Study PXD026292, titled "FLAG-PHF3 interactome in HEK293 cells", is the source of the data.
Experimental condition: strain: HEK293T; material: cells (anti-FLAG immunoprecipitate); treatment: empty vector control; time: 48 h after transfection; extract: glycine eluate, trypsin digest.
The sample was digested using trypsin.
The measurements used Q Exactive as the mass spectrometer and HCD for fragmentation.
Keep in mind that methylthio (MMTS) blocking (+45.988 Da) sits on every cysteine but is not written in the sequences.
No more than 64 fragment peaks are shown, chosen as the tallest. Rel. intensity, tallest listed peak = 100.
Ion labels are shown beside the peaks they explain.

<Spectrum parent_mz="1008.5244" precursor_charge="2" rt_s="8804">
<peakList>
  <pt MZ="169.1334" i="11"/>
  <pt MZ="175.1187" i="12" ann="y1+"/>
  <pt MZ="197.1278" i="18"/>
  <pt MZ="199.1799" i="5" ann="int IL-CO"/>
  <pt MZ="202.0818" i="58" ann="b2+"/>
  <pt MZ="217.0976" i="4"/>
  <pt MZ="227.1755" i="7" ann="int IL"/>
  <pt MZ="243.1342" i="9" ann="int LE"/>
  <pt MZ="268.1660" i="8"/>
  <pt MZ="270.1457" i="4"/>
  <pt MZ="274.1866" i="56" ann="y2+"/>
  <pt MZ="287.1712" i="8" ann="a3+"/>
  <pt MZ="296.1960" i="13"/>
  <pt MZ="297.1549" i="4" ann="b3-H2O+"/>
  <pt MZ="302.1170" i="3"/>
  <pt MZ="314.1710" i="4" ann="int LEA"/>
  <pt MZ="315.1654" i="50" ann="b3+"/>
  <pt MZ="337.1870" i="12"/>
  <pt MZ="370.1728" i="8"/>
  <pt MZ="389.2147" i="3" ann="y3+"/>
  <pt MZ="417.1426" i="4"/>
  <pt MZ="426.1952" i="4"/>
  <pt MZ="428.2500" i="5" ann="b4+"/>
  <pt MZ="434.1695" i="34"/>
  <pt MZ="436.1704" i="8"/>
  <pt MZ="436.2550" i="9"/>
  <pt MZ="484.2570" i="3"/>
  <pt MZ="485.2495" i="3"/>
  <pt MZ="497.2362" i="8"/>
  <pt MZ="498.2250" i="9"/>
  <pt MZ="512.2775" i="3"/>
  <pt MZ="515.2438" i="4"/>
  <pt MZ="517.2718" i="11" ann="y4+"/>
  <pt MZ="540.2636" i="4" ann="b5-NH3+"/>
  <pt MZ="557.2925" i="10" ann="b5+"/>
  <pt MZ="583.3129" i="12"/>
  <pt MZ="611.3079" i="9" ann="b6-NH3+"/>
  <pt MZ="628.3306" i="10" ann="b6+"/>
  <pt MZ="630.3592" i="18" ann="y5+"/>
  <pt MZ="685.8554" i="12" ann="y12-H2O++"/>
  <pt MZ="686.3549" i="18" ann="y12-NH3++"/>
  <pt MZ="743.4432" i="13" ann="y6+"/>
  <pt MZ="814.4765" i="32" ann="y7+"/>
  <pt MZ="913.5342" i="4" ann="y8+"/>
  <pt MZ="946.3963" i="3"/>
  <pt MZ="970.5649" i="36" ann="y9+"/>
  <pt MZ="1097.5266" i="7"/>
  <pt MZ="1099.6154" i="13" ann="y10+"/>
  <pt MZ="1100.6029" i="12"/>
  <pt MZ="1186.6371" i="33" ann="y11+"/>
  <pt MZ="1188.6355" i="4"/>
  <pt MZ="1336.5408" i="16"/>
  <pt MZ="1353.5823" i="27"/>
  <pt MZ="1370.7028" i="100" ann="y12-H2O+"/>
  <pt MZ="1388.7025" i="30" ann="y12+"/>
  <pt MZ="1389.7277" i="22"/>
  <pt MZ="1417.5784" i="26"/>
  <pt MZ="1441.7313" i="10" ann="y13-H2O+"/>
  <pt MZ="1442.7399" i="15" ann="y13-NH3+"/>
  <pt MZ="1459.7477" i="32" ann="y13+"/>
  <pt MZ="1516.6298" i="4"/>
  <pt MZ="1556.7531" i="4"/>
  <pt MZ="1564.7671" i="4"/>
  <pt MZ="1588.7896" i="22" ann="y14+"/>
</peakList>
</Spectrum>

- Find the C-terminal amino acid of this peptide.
  The residue is arginine (R).

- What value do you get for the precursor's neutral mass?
  Taking the proton mass 1.00728 off the m/z and then multiplying by 2 gives 2015.034 Da.

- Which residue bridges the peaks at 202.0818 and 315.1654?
  The gap equals 113.0836 and corresponds to leucine or isoleucine (L/I), which has a residue mass of 113.0841.

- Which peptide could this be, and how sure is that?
  SNILEAW[+15.9949]SEGVALLQDVR [90%]